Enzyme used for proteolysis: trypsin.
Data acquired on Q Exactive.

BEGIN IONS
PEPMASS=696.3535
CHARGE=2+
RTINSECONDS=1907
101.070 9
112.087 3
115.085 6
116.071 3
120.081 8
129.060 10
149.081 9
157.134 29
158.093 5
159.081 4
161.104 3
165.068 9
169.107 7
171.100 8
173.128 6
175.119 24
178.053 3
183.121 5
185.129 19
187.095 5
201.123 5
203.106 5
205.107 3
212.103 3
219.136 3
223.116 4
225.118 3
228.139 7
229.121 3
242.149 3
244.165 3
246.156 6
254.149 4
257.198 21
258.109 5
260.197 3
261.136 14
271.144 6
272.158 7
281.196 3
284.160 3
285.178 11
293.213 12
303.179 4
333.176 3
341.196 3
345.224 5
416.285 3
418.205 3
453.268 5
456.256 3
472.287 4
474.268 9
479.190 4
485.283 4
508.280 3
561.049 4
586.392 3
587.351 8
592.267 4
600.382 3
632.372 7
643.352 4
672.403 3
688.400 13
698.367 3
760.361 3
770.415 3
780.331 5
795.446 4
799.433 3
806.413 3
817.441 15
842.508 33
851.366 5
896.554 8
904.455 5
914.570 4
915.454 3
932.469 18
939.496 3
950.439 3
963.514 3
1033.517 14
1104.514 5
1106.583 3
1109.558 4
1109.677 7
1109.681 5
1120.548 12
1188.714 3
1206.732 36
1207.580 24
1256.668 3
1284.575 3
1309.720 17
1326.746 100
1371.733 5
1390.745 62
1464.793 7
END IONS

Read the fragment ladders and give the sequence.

The neutral mass of the precursor (m/z 696.3535, 2+) is 1390.692 Da.

y series, read from the C-terminus, starting from water plus a proton (19.018):
y1 175.119: +156.101 = R
y2 246.156: +71.037 = A
y3 345.224: +99.068 = V
y4 474.268: +129.044 = E
y5 587.351: +113.083 = L/I
y6 688.400: +101.049 = T
y7 817.441: +129.041 = E
y8 932.469: +115.028 = D
y9 1033.517: +101.048 = T
y10 1120.548: +87.031 = S
y11 1207.580: +87.032 = S
Delta mass, final y ion to intact peptide (MH+): 184.12 = a gap that fits A + L/I (order open)

Reading the b ions from the N-terminus, with a proton (1.007) as the start:
b2 185.129: +184.122 = a gap that fits A + L/I (order open)
b3 272.158: +87.029 = S

From these steps alone: (184.122 Da)SSTDETLEVAR. Leu and Ile weigh the same, so both are written L.

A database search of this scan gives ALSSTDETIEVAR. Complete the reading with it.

184.122 Da is AL, whose residues add up to 184.121.
The peptide's calculated mass is 1390.694 Da.

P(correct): 99%
Fragment annotation: 175.12: y(1) +R; 246.16: y(2) +A; 345.22: y(3) +V; 474.27: y(4) +E; 587.35: y(5) +I; 688.40: y(6) +T; 817.44: y(7) +E; 932.47: y(8) +D; 1033.52: y(9) +T; 1120.55: y(10) +S; 1207.58: y(11) +S; 185.13: b(2) +AL; 272.16: b(3) +S; 158.09: y(1)-NH3; 456.26: y(4)-H2O; 799.43: y(7)-H2O; 254.15: b(3)-H2O; 157.13: a(2); 244.17: a(3); 112.09: imm. R-NH3